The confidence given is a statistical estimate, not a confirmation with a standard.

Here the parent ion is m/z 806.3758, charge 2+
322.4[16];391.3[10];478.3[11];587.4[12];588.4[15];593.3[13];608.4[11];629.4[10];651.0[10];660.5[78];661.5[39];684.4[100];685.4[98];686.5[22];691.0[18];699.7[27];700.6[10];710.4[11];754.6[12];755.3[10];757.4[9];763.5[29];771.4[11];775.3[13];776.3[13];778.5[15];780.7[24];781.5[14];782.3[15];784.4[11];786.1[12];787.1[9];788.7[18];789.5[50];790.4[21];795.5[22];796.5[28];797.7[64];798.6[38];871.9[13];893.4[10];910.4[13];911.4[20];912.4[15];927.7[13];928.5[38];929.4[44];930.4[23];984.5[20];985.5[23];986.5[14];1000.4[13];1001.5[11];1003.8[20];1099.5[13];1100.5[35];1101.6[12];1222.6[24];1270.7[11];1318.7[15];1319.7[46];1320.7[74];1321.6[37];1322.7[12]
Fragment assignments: 391.3 (y3+ +EDK), 587.4 (y5+ +PV), 684.4 (y6+ +P), 927.7 (y8+ +DQ), 984.5 (y9+ +G), 1099.5 (y10+ +D), 928.5 (b9+), 782.3 (b8-H2O+), 911.4 (b9-NH3+), 910.4 (b9-H2O+ or y8-NH3+), 797.7 (prec-H2O++), 912.4 (b9-NH3+ 13C)
Suggested sequence: VDQGLDGDQPPVEDK
Confidence in the match: confident
Modifications: none
Elemental formula: C67H106N18O28
Intensity explained: 22%
Bonds covered: 6 of 14
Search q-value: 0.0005
Taxon: Magallana gigas
Precursor neutral mass: 1610.737 Da
Stretches of unproven order: V1-L5, D8-Q9, P11-V12, E13-K15

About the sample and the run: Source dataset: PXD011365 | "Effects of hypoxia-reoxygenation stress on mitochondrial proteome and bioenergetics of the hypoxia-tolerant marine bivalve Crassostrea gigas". Biological source: Magallana gigas. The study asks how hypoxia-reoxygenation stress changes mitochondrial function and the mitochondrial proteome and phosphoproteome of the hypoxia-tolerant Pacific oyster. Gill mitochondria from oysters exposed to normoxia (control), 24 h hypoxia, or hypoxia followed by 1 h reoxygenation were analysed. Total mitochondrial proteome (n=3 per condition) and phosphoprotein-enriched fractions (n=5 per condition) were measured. The sample: material: gill mitochondria; extract: phosphoprotein-enriched mitochondrial proteins. Peptides were generated by digestion with trypsin. The fragment scans are low resolution (about ±0.5 m/z).